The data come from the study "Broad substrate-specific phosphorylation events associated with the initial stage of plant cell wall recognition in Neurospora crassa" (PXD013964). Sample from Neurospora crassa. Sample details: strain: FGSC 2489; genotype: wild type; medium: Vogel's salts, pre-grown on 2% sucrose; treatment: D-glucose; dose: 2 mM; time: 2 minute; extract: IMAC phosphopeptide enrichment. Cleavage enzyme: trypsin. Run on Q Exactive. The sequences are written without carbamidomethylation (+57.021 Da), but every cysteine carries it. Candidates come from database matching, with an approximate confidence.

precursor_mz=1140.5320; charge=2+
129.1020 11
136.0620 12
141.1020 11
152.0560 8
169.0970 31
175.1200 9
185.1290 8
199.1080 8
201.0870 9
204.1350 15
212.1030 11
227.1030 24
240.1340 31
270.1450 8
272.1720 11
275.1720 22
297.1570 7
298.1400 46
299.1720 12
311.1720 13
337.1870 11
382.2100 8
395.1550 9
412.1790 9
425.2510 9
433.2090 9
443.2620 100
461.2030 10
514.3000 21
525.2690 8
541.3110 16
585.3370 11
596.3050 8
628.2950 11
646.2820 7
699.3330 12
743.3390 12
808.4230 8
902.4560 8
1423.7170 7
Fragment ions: {"204.1350": "y2 +GK", "275.1720": "y3 +A", "443.2620": "y5 +PA", "514.3000": "y6 +A", "585.3370": "y7 +A", "902.4560": "y10 +STE", "185.1290": "b2 +IA", "299.1720": "b3 +N", "525.2690": "b5 +PE", "596.3050": "b6 +A", "129.1020": "y1-H2O", "1423.7170": "y17-H3PO4", "240.1340": "internal AAP", "297.1570": "internal PAAG", "298.1400": "internal PEA", "311.1720": "internal AAPA", "461.2030": "internal PEAY"}
Shortlist:
#1 IANPEAYAS(ph)AAPAASTEAAPAAGK 60%
#2 IANPEAYASAAPAAS(ph)TEAAPAAGK 15%
#3 IANPEAYASAAPAAST(ph)EAAPAAGK 10%
Protein: Large ribosomal subunit protein uL10 (p0, Q96TJ5)
Protein positions: 267-290
Taxon: Neurospora crassa
Measured neutral mass: 2279.049 Da